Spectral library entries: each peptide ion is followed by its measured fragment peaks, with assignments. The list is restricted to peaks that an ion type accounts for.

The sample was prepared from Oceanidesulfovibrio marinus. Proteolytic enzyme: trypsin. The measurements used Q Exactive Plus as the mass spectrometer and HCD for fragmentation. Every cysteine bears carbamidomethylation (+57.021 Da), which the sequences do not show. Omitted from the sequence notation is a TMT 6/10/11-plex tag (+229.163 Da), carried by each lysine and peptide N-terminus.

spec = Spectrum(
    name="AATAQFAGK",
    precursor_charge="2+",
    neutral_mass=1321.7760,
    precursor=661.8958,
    mz=[230.170, 273.212, 301.207, 344.248, 372.244, 376.275, 433.297, 445.295, 473.291, 504.333, 516.333, 526.318, 544.328, 644.394, 651.402, 652.891, 653.385, 672.387, 762.437, 779.460, 819.456, 850.499, 890.492, 947.515, 951.543, 1022.583],
    height=[100, 20, 51, 9, 43, 30, 36, 4, 25, 36, 4, 6, 25, 9, 34, 19, 23, 30, 4, 19, 21, 19, 14, 6, 19, 26],
    ann=["whole tag", "a1", "b1", "a2", "b2", "y1", "y2", "a3", "b3", "y3", "a4", "b4-H2O", "b4", "a5", "y4", "precursor-H2O++", "precursor-NH3++", "b5", "y5-NH3", "y5", "b6", "y6", "b7", "b8", "y7", "y8"]
)
ID confidence: almost certain, 99%

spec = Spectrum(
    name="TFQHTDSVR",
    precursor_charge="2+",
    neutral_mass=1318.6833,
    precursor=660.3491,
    mz=[110.071, 112.087, 157.108, 158.092, 175.119, 230.170, 331.216, 361.218, 476.246, 478.286, 480.241, 514.754, 564.287, 606.346, 651.343, 714.349, 844.448, 959.476, 989.476, 1046.508, 1145.573],
    height=[9, 6, 11, 7, 80, 42, 18, 100, 6, 9, 19, 16, 16, 19, 24, 8, 7, 42, 8, 10, 8],
    ann=["imm H", "imm R-NH3", "y1-H2O", "y1-NH3", "y1", "whole tag", "b1", "y3", "y4", "b2", "b6++", "b7-H2O++", "b8-H2O++", "b3", "precursor-H2O++", "y6", "b5", "b6", "y8", "b7", "b8"]
)
ID confidence: almost certain, 99%